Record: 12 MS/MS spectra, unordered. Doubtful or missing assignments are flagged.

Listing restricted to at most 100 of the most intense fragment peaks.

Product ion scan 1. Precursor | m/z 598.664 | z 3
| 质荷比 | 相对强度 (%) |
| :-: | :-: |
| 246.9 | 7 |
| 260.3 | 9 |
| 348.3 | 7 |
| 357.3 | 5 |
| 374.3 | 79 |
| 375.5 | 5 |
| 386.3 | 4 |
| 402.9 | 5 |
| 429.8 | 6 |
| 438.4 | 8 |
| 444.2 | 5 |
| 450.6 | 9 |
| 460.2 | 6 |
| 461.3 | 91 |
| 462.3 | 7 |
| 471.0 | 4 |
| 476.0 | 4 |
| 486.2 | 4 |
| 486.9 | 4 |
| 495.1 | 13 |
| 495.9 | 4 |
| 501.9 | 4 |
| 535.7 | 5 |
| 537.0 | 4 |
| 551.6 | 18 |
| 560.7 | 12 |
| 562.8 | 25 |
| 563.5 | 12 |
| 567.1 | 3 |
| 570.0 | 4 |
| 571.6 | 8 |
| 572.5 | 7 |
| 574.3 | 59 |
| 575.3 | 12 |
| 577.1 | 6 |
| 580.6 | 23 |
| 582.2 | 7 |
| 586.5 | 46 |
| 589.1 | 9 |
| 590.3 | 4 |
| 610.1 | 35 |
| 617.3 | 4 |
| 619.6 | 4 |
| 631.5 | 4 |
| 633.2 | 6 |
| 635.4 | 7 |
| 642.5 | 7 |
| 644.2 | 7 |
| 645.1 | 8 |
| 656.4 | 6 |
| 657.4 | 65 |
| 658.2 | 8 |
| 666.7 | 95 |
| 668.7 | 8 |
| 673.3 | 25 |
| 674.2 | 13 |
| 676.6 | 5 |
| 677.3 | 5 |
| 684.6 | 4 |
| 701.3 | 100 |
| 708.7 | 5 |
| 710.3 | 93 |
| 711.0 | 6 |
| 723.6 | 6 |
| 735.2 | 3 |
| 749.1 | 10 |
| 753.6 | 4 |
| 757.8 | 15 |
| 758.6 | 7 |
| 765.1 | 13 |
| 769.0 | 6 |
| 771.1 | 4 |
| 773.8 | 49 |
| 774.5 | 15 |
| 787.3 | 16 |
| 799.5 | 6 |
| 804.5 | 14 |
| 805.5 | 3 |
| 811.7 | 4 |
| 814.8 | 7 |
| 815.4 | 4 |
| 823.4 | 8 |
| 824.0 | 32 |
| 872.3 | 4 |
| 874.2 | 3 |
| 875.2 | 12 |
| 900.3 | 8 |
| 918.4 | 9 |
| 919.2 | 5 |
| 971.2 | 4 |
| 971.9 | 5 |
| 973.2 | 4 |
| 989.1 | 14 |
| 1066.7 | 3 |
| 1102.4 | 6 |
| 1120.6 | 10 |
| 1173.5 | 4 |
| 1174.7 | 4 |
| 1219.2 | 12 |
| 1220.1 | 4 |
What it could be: {"VFTPTQLMAMVLSNLK at M+1": "strong, 90%"}
Modified residues: none | Calculated mass: 1791.9627 Da | Bond coverage: 10 of 15 | Observed mass: 1792.970 Da (M+1 peak) | Residues whose order the peaks leave open: V1-F2, T3-L7
Assigned peaks: 246.9 is b2, 260.3 is y2, 374.3 is y3, 375.5 is y3 isotope, 438.4 is y8++, 450.6 is b8-H2O++, 461.3 is y4, 462.3 is y4 isotope, 560.7 is b10++ or y10++, 574.3 is y5, 575.3 is y5 isotope, 610.1 is b11++, 666.7 is b12++, 673.3 is y6, 701.3 is b13-H2O++, 710.3 is b13++, 773.8 is y14++, 787.3 is b7, 804.5 is y7, 805.5 is y7 isotope, 824.0 is b15++, 875.2 is y8, 918.4 is b8, 919.2 is b8 isotope, 1120.6 is b10

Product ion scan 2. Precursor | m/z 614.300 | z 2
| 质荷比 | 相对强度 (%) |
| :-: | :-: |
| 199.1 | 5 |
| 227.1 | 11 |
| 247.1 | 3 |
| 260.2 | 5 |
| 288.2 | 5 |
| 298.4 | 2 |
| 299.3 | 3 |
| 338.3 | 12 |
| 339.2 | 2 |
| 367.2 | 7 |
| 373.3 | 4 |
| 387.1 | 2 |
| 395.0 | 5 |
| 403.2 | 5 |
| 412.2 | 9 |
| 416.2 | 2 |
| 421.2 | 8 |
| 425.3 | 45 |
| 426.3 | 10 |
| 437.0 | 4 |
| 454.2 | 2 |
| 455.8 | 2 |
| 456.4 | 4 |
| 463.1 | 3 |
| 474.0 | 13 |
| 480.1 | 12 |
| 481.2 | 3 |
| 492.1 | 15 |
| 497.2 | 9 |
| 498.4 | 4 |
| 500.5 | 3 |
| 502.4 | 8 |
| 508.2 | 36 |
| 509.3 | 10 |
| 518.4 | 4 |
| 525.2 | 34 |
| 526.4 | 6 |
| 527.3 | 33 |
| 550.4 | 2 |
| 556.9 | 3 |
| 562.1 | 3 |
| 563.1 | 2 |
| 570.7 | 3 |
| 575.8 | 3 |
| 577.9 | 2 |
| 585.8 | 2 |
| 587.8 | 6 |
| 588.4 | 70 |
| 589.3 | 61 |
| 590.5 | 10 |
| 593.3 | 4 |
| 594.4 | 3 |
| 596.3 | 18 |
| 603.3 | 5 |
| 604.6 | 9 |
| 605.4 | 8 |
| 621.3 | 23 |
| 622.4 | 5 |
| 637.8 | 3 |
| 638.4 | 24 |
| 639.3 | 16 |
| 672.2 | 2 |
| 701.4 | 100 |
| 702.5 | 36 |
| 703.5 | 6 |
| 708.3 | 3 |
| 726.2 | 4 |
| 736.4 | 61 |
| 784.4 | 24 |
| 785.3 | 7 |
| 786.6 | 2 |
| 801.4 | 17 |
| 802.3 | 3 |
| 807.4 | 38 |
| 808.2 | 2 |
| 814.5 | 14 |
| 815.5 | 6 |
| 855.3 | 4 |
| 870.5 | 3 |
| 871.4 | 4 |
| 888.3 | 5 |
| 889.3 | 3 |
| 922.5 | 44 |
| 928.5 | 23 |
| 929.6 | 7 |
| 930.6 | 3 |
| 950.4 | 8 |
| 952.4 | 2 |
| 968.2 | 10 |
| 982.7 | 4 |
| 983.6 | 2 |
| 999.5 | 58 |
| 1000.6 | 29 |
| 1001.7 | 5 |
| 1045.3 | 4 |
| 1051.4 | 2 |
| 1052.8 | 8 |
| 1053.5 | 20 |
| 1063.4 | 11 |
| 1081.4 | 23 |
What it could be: {"AAYGEM[Oxidation]SELIK": "strong, 95%"}
Modified residues: oxidation on M6 | Calculated mass: 1226.5853 Da | Bond coverage: 7 of 10 | Observed mass: 1226.585 Da | Residues whose order the peaks leave open: A1-Y3, G4-E5
Assigned peaks: 260.2 is y2, 288.2 is b3-H2O, 373.3 is y3, 492.1 is b5, 502.4 is y4, 589.3 is y5, 590.5 is y5 isotope, 621.3 is b6-H2O, 622.4 is b6-H2O isotope, 708.3 is b7-H2O, 726.2 is b7, 736.4 is y6, 855.3 is b8, 922.5 is y8, 950.4 is b9-H2O, 1081.4 is b10

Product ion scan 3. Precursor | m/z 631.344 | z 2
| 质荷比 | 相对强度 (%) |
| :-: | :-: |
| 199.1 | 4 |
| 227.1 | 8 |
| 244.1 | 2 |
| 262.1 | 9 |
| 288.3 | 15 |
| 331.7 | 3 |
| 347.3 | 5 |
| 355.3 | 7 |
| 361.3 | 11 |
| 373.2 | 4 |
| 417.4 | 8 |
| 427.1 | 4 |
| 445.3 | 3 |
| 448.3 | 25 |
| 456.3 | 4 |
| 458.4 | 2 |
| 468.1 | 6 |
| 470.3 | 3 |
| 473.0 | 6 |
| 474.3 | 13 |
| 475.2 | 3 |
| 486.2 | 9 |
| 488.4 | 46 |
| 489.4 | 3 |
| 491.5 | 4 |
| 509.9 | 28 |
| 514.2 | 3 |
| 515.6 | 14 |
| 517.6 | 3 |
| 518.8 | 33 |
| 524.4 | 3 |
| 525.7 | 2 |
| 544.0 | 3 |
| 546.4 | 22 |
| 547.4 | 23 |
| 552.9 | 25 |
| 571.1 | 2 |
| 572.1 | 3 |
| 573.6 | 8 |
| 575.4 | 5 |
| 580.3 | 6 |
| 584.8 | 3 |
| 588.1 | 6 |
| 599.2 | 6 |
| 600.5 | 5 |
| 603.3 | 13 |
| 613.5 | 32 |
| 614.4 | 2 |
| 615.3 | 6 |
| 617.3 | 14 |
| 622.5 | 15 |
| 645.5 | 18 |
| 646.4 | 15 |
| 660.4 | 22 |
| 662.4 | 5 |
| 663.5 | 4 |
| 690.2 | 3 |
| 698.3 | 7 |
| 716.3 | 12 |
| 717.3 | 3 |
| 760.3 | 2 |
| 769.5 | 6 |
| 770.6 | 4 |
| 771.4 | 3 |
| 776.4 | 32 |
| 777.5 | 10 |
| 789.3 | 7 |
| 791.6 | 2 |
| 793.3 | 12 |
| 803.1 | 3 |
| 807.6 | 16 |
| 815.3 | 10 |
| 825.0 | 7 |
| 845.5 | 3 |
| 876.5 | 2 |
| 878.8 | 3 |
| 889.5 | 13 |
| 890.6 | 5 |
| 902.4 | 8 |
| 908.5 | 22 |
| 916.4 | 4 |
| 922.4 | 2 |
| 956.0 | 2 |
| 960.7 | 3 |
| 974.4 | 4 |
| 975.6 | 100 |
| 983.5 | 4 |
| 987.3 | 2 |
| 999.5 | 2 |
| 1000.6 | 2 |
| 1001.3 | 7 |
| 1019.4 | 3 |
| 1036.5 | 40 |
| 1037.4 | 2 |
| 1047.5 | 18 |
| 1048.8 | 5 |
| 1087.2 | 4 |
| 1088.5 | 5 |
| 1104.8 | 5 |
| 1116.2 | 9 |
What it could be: unidentified
Observed mass: 1260.673 Da

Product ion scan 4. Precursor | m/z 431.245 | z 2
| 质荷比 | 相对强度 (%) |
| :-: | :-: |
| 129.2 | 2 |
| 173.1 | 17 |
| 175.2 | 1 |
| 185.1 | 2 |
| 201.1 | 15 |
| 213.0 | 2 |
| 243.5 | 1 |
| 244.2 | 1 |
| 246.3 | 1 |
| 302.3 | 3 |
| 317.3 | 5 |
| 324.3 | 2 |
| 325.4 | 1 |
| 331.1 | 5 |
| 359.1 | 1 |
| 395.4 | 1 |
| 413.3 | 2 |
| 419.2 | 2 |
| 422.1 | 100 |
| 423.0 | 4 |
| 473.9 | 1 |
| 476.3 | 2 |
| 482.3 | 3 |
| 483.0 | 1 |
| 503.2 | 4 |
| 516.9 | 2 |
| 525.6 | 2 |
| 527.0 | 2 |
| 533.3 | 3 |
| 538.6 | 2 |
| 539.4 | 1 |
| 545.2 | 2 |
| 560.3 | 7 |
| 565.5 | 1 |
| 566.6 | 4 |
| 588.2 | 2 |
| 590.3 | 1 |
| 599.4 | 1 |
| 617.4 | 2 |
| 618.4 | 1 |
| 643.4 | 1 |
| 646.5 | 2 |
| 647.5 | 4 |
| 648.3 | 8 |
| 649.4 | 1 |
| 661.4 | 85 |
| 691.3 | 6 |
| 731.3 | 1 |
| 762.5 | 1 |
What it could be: {"TVTGWAAR": "strong, 90%"}
Modified residues: none | Calculated mass: 860.4505 Da | Bond coverage: 4 of 7 | Observed mass: 860.475 Da | Residues whose order the peaks leave open: T1-V2, A6-R8
Assigned peaks: 173.1 is a2, 201.1 is b2, 302.3 is b3, 317.3 is y3, 422.1 is precursor-H2O++, 503.2 is y4, 560.3 is y5, 661.4 is y6

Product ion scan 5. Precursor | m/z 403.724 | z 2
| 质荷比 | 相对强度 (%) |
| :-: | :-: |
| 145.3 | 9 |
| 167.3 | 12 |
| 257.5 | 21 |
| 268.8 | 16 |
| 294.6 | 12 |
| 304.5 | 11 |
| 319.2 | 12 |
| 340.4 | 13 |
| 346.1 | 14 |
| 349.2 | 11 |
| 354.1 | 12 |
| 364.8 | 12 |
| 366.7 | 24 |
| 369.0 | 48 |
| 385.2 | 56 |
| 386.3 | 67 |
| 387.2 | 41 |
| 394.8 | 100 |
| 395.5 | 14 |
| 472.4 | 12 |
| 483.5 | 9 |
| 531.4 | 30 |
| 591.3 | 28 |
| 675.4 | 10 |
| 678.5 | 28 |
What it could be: unknown
Observed mass: 805.433 Da

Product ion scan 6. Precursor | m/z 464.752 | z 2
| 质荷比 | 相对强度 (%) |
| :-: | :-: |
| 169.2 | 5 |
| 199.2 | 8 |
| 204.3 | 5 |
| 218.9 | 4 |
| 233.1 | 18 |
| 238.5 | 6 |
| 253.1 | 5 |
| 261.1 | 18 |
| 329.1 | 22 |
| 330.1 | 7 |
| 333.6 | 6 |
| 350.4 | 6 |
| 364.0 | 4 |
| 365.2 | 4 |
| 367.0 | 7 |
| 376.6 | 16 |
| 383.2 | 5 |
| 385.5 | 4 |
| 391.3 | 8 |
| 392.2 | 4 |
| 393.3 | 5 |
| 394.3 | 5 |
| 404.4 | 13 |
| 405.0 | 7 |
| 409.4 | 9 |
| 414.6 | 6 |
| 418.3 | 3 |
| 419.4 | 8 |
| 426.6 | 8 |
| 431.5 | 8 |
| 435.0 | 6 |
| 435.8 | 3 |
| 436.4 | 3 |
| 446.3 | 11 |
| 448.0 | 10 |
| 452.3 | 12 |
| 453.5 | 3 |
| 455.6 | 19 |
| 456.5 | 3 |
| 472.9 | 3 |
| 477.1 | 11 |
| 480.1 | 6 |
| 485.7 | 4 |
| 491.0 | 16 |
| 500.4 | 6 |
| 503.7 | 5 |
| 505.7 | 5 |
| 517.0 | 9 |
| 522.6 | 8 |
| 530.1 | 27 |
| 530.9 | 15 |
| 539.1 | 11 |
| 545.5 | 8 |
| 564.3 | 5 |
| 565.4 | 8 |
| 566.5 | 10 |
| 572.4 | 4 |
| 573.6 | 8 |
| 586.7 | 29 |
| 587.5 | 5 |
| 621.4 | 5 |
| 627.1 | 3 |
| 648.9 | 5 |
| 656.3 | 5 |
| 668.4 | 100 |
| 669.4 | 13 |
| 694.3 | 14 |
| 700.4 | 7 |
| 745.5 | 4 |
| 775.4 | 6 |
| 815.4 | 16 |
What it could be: no reliable match
Observed mass: 927.489 Da

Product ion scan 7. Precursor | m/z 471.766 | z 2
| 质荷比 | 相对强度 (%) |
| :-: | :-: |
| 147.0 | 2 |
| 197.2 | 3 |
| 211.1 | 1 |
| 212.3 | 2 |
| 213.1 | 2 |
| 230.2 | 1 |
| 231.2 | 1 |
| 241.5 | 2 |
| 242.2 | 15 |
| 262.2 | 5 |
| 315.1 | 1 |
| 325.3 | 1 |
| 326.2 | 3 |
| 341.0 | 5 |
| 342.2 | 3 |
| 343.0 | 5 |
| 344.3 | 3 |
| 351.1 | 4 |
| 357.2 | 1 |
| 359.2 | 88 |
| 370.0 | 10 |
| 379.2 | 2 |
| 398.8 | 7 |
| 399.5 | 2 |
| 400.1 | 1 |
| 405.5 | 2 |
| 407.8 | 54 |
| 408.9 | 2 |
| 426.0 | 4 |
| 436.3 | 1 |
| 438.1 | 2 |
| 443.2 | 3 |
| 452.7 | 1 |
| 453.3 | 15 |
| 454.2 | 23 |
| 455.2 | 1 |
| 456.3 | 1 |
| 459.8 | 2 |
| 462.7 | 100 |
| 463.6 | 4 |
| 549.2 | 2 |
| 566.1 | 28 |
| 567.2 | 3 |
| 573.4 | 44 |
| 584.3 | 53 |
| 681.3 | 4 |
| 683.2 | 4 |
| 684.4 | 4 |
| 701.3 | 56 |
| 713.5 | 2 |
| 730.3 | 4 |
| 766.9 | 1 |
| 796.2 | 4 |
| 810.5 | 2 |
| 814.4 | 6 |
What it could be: {"GAIQTLPDK": "very strong, 98%"}
Modified residues: none | Calculated mass: 941.5182 Da | Bond coverage: 6 of 8 | Observed mass: 941.517 Da | Residues whose order the peaks leave open: G1-A2, T5-L6
Assigned peaks: 147.0 is y1, 242.2 is b3, 262.2 is y2, 351.1 is y6++, 359.2 is y3, 370.0 is b4, 407.8 is y7++, 453.3 is b5-H2O, 454.2 is b5-NH3 or y4-H2O, 462.7 is precursor-H2O++, 566.1 is b6-H2O, 573.4 is y5, 584.3 is b6, 681.3 is b7, 683.2 is y6-H2O, 684.4 is y6-NH3, 701.3 is y6, 814.4 is y7

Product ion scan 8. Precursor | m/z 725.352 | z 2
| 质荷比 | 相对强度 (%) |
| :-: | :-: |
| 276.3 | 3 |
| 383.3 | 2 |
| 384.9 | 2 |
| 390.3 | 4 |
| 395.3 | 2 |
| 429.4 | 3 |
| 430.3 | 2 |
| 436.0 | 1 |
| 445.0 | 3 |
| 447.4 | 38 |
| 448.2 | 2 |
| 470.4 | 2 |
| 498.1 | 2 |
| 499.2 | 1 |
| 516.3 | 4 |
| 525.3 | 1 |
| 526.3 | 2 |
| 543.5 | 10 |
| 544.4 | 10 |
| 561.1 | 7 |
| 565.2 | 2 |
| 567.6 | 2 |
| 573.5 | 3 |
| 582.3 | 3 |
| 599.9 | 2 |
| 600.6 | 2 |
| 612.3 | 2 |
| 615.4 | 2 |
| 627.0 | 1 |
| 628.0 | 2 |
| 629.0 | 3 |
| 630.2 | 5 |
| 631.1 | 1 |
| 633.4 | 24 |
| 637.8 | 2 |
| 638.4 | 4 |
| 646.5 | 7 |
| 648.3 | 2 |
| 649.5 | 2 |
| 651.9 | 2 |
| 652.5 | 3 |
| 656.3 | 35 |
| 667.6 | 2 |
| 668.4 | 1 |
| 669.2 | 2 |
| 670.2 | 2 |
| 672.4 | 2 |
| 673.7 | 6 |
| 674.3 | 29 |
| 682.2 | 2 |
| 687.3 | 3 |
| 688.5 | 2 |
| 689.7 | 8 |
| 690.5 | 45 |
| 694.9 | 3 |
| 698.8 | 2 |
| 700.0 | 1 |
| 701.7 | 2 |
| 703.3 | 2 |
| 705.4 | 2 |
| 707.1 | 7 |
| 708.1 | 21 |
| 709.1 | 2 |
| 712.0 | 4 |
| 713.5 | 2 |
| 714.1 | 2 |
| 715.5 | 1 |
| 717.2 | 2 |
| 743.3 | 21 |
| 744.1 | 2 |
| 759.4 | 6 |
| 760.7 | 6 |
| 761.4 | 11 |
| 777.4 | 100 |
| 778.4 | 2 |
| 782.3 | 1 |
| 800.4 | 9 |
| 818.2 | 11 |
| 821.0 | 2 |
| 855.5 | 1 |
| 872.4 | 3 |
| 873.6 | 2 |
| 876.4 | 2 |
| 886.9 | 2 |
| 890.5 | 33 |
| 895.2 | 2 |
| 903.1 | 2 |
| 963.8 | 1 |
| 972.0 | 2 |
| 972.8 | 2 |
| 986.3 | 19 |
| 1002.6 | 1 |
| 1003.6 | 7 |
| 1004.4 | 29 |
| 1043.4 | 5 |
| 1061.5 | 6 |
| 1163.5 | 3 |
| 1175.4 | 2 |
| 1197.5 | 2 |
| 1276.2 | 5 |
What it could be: none found
Observed mass: 1448.689 Da

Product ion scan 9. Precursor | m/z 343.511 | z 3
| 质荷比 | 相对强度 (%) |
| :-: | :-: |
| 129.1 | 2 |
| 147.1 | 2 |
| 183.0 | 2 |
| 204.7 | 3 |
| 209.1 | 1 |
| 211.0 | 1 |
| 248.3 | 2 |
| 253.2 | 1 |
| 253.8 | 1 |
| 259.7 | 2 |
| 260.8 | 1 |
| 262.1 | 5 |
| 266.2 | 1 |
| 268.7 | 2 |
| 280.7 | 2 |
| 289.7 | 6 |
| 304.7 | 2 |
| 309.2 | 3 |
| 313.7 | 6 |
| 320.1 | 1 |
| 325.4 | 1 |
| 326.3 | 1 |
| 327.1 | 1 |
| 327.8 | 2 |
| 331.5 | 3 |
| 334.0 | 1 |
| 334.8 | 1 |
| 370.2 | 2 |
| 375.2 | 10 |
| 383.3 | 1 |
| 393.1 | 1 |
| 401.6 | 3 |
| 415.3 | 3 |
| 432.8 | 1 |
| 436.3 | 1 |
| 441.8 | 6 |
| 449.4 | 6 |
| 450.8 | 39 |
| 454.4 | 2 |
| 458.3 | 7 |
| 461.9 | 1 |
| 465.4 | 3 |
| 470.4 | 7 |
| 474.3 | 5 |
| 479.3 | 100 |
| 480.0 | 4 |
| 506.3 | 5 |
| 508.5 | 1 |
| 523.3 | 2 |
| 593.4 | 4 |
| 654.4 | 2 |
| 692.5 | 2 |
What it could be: {"AGAHVSMLDK": "strong, 90%", "AGVHASMLDK": "very weak, 5%"}
Another sequence also explains some of the peaks.
Modified residues: none | Calculated mass: 1027.5121 Da | Bond coverage: 7 of 9 | Observed mass: 1027.511 Da | Residues whose order the peaks leave open: H4-V5, L8-D9
Assigned peaks, taking the likeliest candidate: 147.1 is y1, 327.8 is b7++, 375.2 is y3, 415.3 is y7++, 450.8 is y8++, 479.3 is y9++, 506.3 is y4, 593.4 is y5, 654.4 is b7

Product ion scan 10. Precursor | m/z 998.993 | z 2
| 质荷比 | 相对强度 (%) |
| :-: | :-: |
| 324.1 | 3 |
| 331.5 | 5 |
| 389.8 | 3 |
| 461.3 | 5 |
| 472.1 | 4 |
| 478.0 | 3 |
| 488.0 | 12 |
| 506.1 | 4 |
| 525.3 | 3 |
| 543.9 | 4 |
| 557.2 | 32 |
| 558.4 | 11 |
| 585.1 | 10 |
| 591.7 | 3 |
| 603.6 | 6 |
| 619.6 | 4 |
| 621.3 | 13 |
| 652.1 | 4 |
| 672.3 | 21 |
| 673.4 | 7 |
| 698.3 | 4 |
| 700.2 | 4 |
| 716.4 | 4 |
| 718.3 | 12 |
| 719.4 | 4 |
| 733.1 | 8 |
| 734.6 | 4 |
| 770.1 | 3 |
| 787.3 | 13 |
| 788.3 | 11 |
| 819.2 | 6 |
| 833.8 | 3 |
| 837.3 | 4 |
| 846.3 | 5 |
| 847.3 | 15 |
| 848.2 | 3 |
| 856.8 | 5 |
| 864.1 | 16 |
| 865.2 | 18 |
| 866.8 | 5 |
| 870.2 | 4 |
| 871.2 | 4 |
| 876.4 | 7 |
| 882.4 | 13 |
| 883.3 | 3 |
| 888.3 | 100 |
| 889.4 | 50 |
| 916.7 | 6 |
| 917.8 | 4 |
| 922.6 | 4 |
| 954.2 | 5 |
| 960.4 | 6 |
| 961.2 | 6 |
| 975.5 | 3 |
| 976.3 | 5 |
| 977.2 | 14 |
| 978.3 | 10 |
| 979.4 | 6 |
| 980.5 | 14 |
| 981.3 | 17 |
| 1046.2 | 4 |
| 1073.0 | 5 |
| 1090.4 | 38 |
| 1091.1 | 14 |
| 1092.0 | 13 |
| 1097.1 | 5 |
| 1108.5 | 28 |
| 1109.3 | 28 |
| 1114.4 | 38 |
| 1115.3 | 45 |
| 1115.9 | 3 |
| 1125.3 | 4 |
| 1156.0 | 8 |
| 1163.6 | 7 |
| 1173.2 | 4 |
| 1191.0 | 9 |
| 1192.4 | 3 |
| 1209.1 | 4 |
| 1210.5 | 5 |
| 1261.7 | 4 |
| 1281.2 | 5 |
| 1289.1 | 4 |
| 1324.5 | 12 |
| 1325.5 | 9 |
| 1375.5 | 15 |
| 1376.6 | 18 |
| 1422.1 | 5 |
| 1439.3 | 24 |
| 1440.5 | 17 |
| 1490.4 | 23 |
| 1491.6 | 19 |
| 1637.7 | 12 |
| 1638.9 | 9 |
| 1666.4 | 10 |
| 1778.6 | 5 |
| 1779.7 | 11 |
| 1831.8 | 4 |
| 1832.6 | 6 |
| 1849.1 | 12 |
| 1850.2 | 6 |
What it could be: none found
Observed mass: 1995.971 Da

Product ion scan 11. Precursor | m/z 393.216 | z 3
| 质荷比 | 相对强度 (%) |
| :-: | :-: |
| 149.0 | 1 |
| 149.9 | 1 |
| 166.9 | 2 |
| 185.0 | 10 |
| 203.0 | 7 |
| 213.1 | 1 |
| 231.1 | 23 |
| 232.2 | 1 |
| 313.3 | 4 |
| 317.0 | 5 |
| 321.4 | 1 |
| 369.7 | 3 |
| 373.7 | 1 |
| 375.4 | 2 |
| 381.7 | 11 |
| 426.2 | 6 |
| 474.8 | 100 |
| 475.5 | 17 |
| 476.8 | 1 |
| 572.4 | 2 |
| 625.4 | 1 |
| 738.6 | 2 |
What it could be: {"ALLYAGGGAAWK": "very weak, 35%"}
Observed mass: 1176.626 Da
Assigned peaks: 185.0 is b2, 203.0 is y3++, 231.1 is b4++, 474.8 is y4

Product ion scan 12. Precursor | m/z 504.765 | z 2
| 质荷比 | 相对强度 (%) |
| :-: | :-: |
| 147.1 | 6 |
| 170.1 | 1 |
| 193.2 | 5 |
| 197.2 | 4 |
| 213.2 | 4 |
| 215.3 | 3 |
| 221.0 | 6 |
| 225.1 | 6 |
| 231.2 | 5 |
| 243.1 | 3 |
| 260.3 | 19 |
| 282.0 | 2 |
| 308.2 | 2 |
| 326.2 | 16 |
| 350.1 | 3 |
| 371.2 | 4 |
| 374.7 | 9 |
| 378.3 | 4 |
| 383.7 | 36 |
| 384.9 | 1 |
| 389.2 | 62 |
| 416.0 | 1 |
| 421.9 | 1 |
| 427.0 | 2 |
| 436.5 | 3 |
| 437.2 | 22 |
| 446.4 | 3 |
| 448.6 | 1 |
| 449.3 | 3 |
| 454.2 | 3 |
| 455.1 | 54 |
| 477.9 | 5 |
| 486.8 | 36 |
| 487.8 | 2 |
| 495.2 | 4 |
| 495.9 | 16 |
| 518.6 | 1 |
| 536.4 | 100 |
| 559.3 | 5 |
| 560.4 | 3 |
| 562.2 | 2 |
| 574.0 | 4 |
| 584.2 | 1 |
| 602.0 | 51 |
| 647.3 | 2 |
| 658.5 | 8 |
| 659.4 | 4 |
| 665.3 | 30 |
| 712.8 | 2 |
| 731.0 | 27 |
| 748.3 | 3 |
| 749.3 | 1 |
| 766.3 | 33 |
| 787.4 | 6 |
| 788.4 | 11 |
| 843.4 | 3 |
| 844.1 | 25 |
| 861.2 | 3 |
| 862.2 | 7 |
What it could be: {"EITEFELK": "strong, 95%"}
Modified residues: none | Calculated mass: 1007.5175 Da | Bond coverage: 6 of 7 | Observed mass: 1007.515 Da | Residues whose order the peaks leave open: E1-I2
Assigned peaks: 147.1 is y1, 225.1 is b2-H2O, 260.3 is y2, 326.2 is b3-H2O, 371.2 is y3-H2O, 374.7 is y6-H2O++, 383.7 is y6++, 389.2 is y3, 455.1 is b4-H2O, 495.9 is precursor-H2O++, 536.4 is y4, 647.3 is y5-H2O, 665.3 is y5, 748.3 is y6-H2O, 766.3 is y6

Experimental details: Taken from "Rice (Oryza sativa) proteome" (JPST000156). Biological source: Oryza sativa. Peptides were produced with trypsin as the protease. Mass spectrometer used: LTQ Orbitrap. Fragment masses are of low resolution, good to about 0.5 m/z.